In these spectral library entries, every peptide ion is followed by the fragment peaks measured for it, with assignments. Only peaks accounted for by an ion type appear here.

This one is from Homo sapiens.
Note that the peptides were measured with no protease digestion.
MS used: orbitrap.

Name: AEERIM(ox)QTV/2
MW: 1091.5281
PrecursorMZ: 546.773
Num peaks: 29
84.05 13 imm(E-18)
86.10 9 imm(L/I)
102.06 14 imm(E)
118.09 30 y1
173.09 60 a2
201.09 55 b2
201.12 36 y2-18
212.10 7 int QT-18
219.13 40 y2
230.11 4 int QT
276.10 7 int M(ox)Q
329.18 12 y3-18
359.14 2 int M(ox)QT-18
364.68 2 b6-18^2
377.15 2 int M(ox)QT
486.23 28 b4
571.32 12 a5
599.32 25 b5
682.35 23 b6-64
746.35 100 b6
810.41 23 b7-64
828.46 13 y7-64
846.41 31 a7
857.39 3 b7-17
874.41 74 b7
892.45 17 y7
911.47 3 b8-64
957.45 29 b8-18
975.46 33 b8
Confidence: near certain, 99%

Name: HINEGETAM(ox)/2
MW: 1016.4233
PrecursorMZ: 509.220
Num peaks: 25
74.06 4 imm(T)
84.05 1 imm(E-18)
86.10 8 imm(L/I)
102.06 4 imm(E)
110.07 12 imm(H)
166.05 100 y1
173.09 10 y2-64
223.16 16 a2
237.09 25 y2
244.09 1 int NE
251.15 16 b2
274.14 1 y3-64
338.14 3 y3
347.18 5 b3-18
365.20 3 b3
494.24 9 b4
551.26 5 b5
652.31 3 a6
680.30 19 b6
703.29 1 y7-64
763.34 28 b7-18
781.35 10 b7
824.39 4 a8
834.37 13 b8-18
852.39 12 b8
Confidence: near certain, 99%

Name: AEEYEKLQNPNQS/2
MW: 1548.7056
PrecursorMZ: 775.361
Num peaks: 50
136.08 14 imm(Y)
173.09 56 a2
184.11 3 int NP-28
201.09 100 b2
212.10 46 int NP
216.10 34 y2-18
217.08 23 y2-17
234.11 26 y2
240.13 6 int EK-18
243.11 14 int QN
258.14 3 int EK
259.09 4 int EE
265.12 11 int EY-28
293.11 13 int EY
312.12 5 b3-18
330.13 55 b3
340.16 49 int QNP
348.15 7 y3
356.20 3 int LQN
404.15 4 int EEY-18
422.15 8 int EEY
427.19 6 y4-18
428.18 39 y4-17
445.20 86 y4
454.20 13 int QNPN
465.20 6 a4
484.29 6 int KLQN
493.19 9 b4
541.24 5 y5-18
542.22 7 y5-17
550.25 5 int EYEK
559.25 28 y5
622.23 17 b5
750.33 6 b6
766.34 5 precursor-18^2
845.40 23 b7-18
863.41 42 b7
911.45 6 y8-17
928.48 13 y8
991.47 46 b8
1057.51 7 y9
1087.52 5 b9-18
1088.50 24 b9-17
1105.52 93 b9
1203.56 8 y10-17
1220.58 12 y10
1299.56 6 b11-17
1316.63 14 b11
1349.64 7 y11
1444.66 28 b12
Confidence: near certain, 99%